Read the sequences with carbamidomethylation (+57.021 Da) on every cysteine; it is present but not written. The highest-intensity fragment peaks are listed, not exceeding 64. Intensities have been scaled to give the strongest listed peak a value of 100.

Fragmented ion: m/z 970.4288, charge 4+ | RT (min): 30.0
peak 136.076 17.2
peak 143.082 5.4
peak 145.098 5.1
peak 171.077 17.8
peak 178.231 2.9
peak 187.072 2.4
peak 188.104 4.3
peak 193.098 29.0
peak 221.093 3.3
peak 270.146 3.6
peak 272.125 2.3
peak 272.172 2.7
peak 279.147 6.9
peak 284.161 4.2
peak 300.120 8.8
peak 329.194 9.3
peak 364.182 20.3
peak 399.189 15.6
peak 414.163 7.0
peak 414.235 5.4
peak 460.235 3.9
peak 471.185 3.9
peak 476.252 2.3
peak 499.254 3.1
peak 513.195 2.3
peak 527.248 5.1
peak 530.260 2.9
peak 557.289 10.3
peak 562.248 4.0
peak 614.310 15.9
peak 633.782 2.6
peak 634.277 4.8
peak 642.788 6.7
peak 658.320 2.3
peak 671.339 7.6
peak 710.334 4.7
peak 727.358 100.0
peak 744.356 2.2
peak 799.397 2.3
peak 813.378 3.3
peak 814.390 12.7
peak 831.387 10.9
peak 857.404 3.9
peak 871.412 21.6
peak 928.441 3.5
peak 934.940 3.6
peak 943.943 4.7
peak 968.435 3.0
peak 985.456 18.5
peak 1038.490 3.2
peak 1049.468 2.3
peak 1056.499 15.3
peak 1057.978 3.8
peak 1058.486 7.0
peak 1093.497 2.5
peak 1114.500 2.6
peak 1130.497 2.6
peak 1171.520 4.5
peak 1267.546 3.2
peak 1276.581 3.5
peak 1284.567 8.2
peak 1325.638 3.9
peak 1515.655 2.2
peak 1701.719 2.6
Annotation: no assignments
Proposed peptide: unassigned
Measured neutral mass: 3877.686 Da

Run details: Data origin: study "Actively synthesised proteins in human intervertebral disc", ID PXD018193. Derived from Homo sapiens. Conditions of this sample: material: annulus fibrosus; clinical group: adolescent idiopathic scoliosis (young, non-degenerated); treatment: ex vivo explant culture with heavy arginine and lysine in hypoxia (1% oxygen); time: 7 days; medium: arginine- and lysine-free alpha-MEM with 10% dialysed FBS, Arg6 and Lys4. Digestion protease: trypsin. Acquisition: HCD on Orbitrap Fusion Lumos.